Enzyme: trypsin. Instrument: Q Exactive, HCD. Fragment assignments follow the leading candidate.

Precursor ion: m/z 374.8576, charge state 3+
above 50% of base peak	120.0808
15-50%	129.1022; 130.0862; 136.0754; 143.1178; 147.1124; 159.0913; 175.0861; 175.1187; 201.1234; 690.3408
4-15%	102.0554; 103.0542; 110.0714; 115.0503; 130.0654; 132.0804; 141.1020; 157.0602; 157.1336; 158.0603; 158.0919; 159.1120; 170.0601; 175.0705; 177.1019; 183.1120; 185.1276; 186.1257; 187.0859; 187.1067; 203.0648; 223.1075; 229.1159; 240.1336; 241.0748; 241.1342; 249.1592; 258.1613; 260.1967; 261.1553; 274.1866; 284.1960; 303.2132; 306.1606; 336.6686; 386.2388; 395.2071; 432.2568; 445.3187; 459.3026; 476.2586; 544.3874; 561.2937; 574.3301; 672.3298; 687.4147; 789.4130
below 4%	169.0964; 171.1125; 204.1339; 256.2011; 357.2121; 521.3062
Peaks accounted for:
175.1187 y1 +R
303.2132 y2 +K
432.2568 y3 +E
561.2937 y4 +E
690.3408 y5 +E
789.4130 y6 +V
395.2071 y6²⁺
158.0919 y1-NH3
672.3298 y5-H2O
336.6686 y5-H2O²⁺
306.1606 a2
102.0554 immonium E
120.0808 immonium F
159.0913 immonium W
Assignment: FWVEEEKR [secure, 99%]
PTMs: none
Molecular formula: C52H75N13O15
Precursor error: +0.4 ppm
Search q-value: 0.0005
Residues whose order the peaks leave open: F1-W2